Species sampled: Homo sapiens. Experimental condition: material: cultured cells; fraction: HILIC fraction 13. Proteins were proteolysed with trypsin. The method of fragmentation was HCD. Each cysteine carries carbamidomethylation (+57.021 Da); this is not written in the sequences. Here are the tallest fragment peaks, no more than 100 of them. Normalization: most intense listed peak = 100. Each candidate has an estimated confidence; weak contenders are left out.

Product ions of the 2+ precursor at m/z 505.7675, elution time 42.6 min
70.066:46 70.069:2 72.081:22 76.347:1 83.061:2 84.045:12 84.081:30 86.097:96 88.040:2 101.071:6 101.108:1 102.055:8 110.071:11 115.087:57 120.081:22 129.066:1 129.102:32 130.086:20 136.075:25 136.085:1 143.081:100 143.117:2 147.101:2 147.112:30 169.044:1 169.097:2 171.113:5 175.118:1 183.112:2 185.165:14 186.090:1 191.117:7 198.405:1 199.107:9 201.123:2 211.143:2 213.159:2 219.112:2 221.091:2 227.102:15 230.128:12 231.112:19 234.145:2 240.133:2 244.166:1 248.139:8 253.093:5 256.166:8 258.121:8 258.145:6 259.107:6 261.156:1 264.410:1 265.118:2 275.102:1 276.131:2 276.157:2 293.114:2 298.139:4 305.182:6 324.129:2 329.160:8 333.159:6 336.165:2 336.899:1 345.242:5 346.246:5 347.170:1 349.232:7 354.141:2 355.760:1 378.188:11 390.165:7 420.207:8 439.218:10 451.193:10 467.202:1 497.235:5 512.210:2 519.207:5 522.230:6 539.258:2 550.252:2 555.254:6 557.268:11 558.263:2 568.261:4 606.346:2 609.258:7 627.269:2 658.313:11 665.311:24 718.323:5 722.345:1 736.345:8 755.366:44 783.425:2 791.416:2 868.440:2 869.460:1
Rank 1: [+43.0058]-VLPTHDASK (0.99)
Molecular formula: C43H71N13O15
Calculated mass: 1009.5193 Da
Matched intensity: 64%
Bond coverage: 8 of 8
Protein match: Filamin-A (FLNA, P21333)
Precursor neutral mass: 1009.520 Da
Order not shown by the fragments: none
Explained peaks:
147.112,y1
234.145,y2
305.182,y3
420.207,y4
557.268,y5
658.313,y6
755.366,y7
378.188,y7++
868.440,y8
143.081,b1
256.166,b2
129.102,y1-H2O
130.086,y1-NH3
539.258,y5-H2O
115.087,a1
171.113,internal PT-CO
199.107,internal PT
211.143,internal LP
253.093,internal HD
324.129,internal HDA
336.165,internal PTH
354.141,internal THD
451.193,internal PTHD
522.230,internal PTHDA
609.258,internal PTHDAS
70.066,immonium P
72.081,immonium V
84.081,immonium K-NH3
86.097,immonium L/I
88.040,immonium D
101.108,immonium K
110.071,immonium H